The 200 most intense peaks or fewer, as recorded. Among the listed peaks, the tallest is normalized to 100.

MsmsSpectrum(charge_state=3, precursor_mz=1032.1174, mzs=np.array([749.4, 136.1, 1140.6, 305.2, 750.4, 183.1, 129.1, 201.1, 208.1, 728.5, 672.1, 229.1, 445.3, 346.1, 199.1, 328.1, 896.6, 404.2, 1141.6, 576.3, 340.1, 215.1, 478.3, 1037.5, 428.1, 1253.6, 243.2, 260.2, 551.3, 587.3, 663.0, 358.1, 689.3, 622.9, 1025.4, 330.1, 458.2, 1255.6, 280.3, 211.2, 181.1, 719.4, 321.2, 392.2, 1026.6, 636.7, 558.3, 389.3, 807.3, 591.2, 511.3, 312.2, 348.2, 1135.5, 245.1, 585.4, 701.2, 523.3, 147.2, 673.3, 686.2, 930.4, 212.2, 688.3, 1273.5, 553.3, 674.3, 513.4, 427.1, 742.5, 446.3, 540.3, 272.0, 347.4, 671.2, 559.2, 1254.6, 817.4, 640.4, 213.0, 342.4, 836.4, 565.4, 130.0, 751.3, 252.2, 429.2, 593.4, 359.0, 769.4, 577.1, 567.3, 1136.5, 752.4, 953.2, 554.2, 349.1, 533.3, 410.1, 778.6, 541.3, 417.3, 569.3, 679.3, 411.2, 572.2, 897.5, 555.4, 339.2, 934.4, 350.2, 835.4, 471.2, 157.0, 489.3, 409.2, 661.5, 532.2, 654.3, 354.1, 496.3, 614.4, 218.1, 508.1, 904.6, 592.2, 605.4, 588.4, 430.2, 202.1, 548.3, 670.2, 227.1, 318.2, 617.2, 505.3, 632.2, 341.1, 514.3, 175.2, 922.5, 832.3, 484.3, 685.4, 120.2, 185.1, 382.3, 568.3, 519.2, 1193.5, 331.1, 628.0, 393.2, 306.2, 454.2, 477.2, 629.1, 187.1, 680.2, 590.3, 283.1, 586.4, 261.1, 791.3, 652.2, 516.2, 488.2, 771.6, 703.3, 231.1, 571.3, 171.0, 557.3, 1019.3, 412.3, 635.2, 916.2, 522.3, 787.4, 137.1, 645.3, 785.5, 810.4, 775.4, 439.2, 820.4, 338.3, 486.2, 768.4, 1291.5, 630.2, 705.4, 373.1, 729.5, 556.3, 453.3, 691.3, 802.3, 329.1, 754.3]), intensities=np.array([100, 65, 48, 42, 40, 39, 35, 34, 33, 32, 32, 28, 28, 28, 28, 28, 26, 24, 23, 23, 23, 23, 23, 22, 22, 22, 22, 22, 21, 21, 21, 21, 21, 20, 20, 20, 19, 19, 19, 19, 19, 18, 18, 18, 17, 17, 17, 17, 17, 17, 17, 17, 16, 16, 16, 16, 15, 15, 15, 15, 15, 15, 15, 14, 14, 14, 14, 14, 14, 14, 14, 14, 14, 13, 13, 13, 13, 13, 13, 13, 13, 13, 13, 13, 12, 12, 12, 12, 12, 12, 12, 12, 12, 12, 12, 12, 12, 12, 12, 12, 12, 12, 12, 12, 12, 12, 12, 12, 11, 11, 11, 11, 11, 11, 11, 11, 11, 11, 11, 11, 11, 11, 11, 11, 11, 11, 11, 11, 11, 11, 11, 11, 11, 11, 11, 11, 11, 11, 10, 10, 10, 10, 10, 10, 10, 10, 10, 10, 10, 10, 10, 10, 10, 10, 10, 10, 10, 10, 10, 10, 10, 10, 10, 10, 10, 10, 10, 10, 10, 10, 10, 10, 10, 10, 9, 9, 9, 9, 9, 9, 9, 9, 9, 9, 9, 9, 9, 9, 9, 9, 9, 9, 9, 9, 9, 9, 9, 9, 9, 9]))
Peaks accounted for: 147.2: y1 +K, 218.1: y2 +A, 305.2: y3 +S, 404.2: y4 +V, 551.3: y5 +F, 749.4: y7 +PT, 896.6: y8 +F, 1140.6: y10 +DE, 1253.6: y11 +I, 260.2: b2 +MK, 389.3: b3 +E, 129.1: y1-H2O, 201.1: y2-NH3, 458.2: b4-H2O, 587.3: b5-H2O, 688.3: b6-H2O, 835.4: b7-H2O, 1291.5: b11-H3PO4, 588.4: b5-H2O 13C, 750.4: y7 13C, 897.5: y8 13C, 1141.6: y10 13C, 1254.6: y11 13C
Top candidate: MKESETFSDS(ph)S(ph)PIEIIDEFPTFVSAK (very weak) or MKESETFS(ph)DSS(ph)PIEIIDEFPTFVSAK (very weak) or MKES(ph)ETFSDSS(ph)PIEIIDEFPTFVSAK (very weak) or MKESET(ph)FSDSS(ph)PIEIIDEFPTFVSAK (very weak)
Measured neutral mass: 3093.330 Da

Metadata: Source organism: Mus musculus. The instrument was Orbitrap Fusion Lumos. The fragment scans are low resolution (about ±0.5 m/z).